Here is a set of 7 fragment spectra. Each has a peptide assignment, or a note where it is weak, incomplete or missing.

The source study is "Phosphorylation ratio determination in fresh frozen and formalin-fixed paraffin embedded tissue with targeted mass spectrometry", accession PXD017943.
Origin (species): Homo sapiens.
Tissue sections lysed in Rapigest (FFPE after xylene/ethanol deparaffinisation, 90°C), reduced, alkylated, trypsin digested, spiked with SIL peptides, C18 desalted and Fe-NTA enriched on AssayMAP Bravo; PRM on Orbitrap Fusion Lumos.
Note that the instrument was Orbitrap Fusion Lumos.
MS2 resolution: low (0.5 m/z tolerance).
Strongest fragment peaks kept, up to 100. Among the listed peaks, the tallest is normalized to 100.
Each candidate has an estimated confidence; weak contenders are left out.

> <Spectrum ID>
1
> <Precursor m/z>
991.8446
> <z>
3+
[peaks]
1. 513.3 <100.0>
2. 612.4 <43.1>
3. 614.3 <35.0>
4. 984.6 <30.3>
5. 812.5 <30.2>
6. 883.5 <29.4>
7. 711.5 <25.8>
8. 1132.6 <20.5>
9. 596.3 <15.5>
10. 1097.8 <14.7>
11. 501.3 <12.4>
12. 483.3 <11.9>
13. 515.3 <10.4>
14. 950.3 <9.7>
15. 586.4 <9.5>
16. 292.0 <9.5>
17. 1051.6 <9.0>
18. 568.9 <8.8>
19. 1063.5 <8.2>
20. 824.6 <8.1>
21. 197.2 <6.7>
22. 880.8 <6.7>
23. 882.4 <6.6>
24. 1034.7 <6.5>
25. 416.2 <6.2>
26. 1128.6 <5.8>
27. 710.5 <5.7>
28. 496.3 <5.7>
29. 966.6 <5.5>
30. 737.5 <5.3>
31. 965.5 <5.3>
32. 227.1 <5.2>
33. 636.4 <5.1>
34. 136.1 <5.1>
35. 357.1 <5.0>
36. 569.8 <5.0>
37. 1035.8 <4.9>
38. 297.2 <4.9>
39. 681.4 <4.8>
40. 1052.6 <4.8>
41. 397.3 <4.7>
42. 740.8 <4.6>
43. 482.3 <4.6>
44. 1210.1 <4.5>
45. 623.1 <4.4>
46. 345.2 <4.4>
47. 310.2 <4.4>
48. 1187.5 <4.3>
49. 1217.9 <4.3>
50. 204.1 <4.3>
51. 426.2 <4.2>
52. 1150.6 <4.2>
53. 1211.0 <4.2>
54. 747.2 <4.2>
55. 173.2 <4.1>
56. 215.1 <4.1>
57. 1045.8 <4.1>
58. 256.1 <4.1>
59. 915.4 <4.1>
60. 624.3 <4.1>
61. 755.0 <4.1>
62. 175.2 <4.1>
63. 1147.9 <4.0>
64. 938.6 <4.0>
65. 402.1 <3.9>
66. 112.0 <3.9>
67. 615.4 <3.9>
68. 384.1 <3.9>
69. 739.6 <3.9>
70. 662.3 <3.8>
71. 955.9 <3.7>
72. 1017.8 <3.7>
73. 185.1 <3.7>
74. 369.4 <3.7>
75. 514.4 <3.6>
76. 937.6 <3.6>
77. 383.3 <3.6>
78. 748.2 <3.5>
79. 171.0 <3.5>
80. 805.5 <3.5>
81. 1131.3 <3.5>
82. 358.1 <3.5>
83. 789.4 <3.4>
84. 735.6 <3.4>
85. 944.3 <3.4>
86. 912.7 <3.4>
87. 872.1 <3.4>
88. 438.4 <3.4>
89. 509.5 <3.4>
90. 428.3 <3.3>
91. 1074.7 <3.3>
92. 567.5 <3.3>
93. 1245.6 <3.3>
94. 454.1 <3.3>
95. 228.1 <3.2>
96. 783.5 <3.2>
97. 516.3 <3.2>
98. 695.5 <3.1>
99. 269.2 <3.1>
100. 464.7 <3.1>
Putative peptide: VGSAADIPINISETDLS[Phospho]LLTATVVPPSGR, 65%; VGSAADIPINISET[Phospho]DLSLLTATVVPPSGR, 20%; VGSAADIPINIS[Phospho]ETDLSLLTATVVPPSGR, 15%
Fragment matches (best match): 175.2 y1 | 416.2 y4 | 513.3 y5 | 612.4 y6 | 711.5 y7 | 812.5 y8 | 883.5 y9 | 984.6 y10 | 1097.8 y11 | 501.3 b6 | 614.3 b7 | 824.6 b9 | 938.6 b10 | 1051.6 b11 | 496.3 y5-NH3 | 297.2 b4-H2O | 483.3 b6-H2O | 596.3 b7-H2O | 586.4 a7 | 514.4 y5 13C | 615.4 b7 13C | 1052.6 b11 13C

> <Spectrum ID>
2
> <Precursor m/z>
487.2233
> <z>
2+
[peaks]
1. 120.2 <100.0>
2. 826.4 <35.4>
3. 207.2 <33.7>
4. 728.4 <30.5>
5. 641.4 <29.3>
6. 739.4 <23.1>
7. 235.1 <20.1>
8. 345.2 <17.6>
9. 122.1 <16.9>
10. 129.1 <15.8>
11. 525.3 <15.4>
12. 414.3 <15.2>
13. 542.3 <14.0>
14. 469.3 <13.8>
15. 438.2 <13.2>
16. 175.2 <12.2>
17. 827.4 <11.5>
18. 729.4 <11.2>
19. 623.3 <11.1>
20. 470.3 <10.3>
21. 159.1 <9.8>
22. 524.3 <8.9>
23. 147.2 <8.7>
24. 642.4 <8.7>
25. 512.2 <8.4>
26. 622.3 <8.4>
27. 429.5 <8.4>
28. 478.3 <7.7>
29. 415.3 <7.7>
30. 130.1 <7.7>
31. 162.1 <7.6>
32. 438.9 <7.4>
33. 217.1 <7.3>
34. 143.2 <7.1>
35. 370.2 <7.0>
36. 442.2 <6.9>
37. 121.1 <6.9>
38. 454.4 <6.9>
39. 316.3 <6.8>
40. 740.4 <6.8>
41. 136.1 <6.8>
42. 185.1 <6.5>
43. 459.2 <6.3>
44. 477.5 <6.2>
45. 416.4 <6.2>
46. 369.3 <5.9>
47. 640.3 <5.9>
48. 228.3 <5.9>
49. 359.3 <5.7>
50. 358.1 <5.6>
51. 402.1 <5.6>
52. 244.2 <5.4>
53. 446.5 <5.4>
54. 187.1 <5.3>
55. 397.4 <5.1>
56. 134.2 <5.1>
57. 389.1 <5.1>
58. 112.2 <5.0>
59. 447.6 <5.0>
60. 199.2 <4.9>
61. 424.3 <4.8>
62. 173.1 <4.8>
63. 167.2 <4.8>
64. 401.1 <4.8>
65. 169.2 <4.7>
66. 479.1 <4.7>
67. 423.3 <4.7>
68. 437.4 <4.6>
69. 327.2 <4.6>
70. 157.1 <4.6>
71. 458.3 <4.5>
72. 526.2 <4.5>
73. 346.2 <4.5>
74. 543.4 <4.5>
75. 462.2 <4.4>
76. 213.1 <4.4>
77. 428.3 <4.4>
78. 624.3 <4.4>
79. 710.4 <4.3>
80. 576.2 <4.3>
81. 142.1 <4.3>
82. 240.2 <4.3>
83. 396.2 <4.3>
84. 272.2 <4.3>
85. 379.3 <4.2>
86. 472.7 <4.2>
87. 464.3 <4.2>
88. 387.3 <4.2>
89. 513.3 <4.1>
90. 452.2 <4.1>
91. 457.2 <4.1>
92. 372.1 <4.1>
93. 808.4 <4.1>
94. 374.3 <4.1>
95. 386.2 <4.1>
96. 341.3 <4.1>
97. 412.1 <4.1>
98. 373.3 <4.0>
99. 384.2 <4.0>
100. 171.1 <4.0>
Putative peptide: FSVQS[Phospho]PTK, 95%
Fragment matches: 147.2 y1 | 345.2 y3 | 512.2 y4 | 640.3 y5 | 739.4 y6 | 826.4 y7 | 235.1 b2 | 462.2 b4 | 129.1 y1-H2O | 327.2 y3-H2O | 414.3 y4-H3PO4 | 542.3 y5-H3PO4 | 622.3 y5-H2O | 623.3 y5-NH3 | 641.4 y6-H3PO4 | 728.4 y7-H3PO4 | 217.1 b2-H2O | 316.3 b3-H2O | 207.2 a2 | 438.2 precursor-H3PO4(2+) | 543.4 y5-H3PO4 13C | 624.3 y5-NH3 13C | 642.4 y6-H3PO4 13C | 740.4 y6 13C

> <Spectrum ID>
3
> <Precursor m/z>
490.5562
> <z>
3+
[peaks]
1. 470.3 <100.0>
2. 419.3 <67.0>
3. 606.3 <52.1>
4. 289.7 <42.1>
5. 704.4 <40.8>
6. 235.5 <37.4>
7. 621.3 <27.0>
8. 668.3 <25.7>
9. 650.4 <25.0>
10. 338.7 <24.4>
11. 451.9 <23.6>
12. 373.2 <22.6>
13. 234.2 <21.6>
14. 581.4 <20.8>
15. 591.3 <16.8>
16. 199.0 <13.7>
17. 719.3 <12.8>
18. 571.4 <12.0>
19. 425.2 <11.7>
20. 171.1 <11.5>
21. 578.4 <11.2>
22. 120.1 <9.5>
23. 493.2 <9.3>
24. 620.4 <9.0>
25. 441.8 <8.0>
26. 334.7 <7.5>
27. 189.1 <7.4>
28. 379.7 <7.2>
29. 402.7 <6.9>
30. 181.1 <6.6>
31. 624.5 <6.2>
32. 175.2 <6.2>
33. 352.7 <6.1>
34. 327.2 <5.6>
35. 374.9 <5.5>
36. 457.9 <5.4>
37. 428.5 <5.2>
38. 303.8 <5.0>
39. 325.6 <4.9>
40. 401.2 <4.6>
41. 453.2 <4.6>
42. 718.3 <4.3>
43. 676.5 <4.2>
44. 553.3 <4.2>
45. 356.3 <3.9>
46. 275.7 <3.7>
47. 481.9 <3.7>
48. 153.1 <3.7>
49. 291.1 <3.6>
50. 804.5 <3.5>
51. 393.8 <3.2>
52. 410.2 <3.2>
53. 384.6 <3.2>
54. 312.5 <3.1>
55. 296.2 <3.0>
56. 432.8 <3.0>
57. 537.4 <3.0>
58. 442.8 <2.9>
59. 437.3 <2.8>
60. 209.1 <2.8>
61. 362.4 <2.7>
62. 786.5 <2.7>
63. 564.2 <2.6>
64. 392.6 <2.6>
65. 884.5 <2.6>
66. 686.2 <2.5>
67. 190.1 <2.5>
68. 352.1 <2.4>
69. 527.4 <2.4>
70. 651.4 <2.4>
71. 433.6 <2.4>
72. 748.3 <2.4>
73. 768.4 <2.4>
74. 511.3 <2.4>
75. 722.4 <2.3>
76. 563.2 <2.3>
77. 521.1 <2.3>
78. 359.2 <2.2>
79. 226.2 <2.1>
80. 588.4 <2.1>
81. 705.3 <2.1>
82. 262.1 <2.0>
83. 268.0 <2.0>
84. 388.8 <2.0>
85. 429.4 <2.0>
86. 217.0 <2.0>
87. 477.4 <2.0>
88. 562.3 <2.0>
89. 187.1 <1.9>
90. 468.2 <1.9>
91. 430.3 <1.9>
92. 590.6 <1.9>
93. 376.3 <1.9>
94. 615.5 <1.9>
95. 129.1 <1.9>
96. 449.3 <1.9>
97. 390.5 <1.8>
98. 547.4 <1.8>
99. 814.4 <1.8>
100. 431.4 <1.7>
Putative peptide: SRT[Phospho]PS[Phospho]LPTPPTR, 55%; S[Phospho]RTPS[Phospho]LPTPPTR, 20%; S[Phospho]RTPSLPT[Phospho]PPTR, 15%; SRT[Phospho]PSLPT[Phospho]PPTR, 5%
Fragment matches (best match): 175.2 y1 | 373.2 y3 | 470.3 y4 | 571.4 y5 | 668.3 y6 | 334.7 y6(2+) | 425.2 b3 | 553.3 y5-H2O | 650.4 y6-H2O | 226.2 b2-H2O | 327.2 b3-H3PO4 | 591.3 b5-H3PO4 | 296.2 b5-H3PO4(2+) | 704.4 b6-H3PO4 | 352.7 b6-H3PO4(2+) | 401.2 b7-H3PO4(2+) | 451.9 b8-H3PO4(2+) | 705.3 b6-H3PO4 13C

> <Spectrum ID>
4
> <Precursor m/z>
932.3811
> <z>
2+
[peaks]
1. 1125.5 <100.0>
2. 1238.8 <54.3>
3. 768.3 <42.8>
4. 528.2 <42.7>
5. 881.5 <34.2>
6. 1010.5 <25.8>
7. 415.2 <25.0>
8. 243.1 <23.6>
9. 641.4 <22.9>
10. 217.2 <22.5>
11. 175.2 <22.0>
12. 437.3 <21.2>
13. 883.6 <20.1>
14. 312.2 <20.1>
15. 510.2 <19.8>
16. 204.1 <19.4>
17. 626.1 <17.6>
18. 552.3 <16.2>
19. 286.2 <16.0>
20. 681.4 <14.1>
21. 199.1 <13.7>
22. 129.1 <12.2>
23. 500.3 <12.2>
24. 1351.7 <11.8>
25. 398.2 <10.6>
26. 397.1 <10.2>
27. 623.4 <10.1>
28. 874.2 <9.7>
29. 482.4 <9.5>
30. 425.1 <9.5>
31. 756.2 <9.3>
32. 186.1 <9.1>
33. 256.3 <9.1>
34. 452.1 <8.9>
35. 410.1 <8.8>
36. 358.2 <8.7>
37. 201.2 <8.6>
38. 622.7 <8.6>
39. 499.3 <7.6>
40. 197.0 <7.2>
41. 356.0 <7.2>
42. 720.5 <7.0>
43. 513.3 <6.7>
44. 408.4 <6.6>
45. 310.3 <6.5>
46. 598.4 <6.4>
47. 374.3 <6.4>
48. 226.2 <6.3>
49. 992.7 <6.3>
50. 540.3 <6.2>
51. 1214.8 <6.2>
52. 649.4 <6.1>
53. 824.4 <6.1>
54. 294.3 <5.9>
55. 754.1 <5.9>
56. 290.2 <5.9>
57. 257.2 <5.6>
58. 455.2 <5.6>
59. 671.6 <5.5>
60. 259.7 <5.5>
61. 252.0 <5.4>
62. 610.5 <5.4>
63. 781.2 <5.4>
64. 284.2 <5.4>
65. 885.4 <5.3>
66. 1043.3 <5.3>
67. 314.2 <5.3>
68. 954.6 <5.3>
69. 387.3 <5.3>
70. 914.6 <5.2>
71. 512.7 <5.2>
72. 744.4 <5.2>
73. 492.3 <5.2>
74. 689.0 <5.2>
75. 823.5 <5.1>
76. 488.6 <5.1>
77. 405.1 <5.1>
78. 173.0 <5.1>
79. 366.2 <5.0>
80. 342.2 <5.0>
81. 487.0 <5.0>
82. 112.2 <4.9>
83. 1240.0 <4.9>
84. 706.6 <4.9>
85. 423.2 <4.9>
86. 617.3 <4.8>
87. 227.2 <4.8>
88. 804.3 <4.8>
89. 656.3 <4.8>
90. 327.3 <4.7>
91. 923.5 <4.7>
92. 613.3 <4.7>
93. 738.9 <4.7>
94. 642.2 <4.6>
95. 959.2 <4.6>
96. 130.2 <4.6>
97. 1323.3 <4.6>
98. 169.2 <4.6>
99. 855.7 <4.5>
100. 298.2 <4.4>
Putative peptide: SES[Phospho]ELIDELSEDFDR, 90%; S[Phospho]ESELIDELSEDFDR, 10%
Fragment matches (best match): 175.2 y1 | 290.2 y2 | 437.3 y3 | 552.3 y4 | 681.4 y5 | 768.3 y6 | 881.5 y7 | 1010.5 y8 | 1125.5 y9 | 1238.8 y10 | 1351.7 y11 | 217.2 b2 | 513.3 b4 | 199.1 b2-H2O | 286.2 b3-H3PO4 | 366.2 b3-H2O | 415.2 b4-H3PO4 | 528.2 b5-H3PO4 | 641.4 b6-H3PO4 | 885.4 b8-H3PO4 | 883.6 precursor-H3PO4(2+) | 923.5 precursor-H2O(2+) | 642.2 b6-H3PO4 13C

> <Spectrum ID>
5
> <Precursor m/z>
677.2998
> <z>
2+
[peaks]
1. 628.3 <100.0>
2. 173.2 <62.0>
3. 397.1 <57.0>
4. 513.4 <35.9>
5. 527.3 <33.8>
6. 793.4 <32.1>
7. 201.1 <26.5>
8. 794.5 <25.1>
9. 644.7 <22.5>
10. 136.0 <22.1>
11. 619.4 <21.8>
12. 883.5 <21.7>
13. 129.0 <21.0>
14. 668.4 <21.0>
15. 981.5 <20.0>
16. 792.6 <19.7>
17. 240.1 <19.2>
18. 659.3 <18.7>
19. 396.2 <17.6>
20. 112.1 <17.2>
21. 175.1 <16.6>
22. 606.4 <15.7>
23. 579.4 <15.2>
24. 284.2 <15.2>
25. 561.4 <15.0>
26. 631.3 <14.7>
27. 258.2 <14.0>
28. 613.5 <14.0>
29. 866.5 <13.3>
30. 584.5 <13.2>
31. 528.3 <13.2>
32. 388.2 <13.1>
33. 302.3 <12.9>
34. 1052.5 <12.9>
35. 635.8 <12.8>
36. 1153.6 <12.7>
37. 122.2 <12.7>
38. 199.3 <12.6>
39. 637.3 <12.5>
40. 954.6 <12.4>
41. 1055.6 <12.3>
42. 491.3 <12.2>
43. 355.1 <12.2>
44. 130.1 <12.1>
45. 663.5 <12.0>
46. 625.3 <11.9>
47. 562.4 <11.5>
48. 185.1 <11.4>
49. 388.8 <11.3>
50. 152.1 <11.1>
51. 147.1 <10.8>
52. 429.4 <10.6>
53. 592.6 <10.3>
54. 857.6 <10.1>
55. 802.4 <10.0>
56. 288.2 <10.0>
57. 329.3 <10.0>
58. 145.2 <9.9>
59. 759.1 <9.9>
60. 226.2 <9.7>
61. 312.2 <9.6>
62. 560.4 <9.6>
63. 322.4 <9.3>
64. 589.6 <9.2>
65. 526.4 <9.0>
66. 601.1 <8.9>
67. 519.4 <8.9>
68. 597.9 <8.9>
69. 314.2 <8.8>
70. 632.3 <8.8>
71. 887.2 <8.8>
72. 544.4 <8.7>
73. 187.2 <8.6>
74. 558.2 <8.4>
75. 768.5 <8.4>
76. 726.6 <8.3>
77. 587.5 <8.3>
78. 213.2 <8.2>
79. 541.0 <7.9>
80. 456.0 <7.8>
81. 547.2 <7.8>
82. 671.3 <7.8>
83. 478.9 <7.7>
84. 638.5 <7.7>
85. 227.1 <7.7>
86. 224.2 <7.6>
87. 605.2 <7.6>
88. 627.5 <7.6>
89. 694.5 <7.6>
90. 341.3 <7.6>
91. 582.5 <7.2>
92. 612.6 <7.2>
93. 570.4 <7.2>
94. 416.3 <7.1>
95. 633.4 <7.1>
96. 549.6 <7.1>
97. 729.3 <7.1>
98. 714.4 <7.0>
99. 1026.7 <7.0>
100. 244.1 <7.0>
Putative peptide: SITADGES[Phospho]PPATK, 99%
Fragment matches: 147.1 y1 | 416.3 y4 | 513.4 y5 | 866.5 y8 | 981.5 y9 | 491.3 y9(2+) | 1052.5 y10 | 1153.6 y11 | 201.1 b2 | 302.3 b3 | 582.5 y6-H3PO4 | 768.5 y8-H3PO4 | 883.5 y9-H3PO4 | 954.6 y10-H3PO4 | 1055.6 y11-H3PO4 | 284.2 b3-H2O | 173.2 a2 | 628.3 precursor-H3PO4(2+) | 668.4 precursor-H2O(2+)

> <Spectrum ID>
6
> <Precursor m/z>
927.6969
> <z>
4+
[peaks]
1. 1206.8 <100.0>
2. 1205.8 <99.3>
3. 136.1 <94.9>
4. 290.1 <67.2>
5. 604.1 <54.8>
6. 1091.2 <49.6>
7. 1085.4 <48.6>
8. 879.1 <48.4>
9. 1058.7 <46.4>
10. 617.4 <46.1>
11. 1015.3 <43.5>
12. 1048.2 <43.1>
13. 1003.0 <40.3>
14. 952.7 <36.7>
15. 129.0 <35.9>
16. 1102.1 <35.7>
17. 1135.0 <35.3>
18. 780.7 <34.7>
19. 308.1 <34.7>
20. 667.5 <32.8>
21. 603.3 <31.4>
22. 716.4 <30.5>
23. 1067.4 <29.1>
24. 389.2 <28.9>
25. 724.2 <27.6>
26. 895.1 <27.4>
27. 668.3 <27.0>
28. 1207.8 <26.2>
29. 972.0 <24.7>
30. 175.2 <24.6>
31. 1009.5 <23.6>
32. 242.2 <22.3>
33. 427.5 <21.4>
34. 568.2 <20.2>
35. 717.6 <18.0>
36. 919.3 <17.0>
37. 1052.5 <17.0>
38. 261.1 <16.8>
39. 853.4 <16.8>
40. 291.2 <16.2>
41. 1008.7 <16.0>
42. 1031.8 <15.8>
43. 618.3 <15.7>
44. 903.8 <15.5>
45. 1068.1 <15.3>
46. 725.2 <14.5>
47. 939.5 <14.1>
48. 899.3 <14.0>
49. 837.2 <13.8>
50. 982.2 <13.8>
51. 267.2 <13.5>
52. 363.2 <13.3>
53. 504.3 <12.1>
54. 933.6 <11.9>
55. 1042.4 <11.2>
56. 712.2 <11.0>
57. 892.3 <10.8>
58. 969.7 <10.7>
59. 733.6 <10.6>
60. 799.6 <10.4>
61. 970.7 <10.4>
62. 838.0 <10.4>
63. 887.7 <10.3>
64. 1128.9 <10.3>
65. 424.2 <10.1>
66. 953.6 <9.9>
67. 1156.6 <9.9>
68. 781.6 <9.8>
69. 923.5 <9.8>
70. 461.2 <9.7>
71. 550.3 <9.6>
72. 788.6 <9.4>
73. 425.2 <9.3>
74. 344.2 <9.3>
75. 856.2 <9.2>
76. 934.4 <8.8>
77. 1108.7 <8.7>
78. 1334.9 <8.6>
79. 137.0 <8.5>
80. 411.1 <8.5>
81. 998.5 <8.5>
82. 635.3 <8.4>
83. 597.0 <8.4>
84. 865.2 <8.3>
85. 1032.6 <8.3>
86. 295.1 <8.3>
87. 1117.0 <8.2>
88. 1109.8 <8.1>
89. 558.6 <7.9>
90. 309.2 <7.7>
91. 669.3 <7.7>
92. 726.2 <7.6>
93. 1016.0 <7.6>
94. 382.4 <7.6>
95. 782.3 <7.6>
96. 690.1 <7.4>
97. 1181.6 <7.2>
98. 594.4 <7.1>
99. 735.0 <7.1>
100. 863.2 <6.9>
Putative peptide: GSYMEVEDNRS[Phospho]QVETDDLILKPGVVHVIDVDR, 80%; GSYMEVEDNRSQVET[Phospho]DDLILKPGVVHVIDVDR, 15%
Fragment matches (best match): 175.2 y1 | 290.1 y2 | 389.2 y3 | 504.3 y4 | 617.4 y5 | 716.4 y6 | 853.4 y7 | 427.5 y7(2+) | 1108.7 y10 | 1205.8 y11 | 724.2 y13(2+) | 780.7 y14(2+) | 597.0 y16(3+) | 635.3 y17(3+) | 1003.0 y18(2+) | 1067.4 y19(2+) | 1117.0 y20(2+) | 308.1 b3 | 568.2 b5 | 1181.6 b10 | 788.6 b13(2+) | 550.3 b5-H2O | 690.1 b12-H3PO4(2+) | 969.7 b17-H3PO4(2+) | 667.5 b6 or y12(2+) | 837.2 y15(2+) or y22-H2O(3+) | 923.5 precursor-H2O(4+) | 136.1 immonium Y | 618.3 y5 13C | 717.6 y6 13C

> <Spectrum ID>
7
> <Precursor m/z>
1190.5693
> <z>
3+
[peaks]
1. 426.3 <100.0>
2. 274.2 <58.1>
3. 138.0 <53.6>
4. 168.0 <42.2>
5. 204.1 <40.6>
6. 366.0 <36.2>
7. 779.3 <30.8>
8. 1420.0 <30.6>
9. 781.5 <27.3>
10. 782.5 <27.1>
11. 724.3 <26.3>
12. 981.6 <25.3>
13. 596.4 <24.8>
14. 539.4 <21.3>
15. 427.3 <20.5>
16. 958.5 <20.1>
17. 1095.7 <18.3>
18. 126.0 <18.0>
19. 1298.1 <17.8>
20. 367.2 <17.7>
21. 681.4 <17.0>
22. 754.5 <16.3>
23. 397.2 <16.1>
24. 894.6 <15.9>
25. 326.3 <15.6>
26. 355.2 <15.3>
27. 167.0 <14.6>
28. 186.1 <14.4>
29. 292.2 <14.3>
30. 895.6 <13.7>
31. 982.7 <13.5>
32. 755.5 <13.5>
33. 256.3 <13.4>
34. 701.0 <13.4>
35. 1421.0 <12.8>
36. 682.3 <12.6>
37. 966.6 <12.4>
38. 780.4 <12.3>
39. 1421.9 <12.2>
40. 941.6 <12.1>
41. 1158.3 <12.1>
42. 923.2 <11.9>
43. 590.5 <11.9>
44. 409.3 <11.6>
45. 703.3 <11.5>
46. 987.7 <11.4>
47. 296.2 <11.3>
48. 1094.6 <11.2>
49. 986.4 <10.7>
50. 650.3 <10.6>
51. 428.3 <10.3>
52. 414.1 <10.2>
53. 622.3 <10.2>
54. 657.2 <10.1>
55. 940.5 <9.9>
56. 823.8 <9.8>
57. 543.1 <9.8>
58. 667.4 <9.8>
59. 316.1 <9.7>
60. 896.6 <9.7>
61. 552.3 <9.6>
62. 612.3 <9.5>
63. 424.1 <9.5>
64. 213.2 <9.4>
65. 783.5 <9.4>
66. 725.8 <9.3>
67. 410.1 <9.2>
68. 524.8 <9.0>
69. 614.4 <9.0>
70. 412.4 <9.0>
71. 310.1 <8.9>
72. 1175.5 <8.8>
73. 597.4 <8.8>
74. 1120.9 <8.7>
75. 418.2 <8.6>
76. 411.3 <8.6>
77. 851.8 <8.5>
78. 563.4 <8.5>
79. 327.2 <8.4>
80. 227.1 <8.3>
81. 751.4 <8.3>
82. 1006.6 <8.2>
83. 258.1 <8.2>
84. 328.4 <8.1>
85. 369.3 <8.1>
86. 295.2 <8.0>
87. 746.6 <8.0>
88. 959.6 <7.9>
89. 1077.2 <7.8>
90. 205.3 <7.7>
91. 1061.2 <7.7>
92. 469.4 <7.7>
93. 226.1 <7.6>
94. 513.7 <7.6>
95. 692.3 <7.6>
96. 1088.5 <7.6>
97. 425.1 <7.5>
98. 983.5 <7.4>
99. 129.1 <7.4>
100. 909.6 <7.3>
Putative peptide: unknown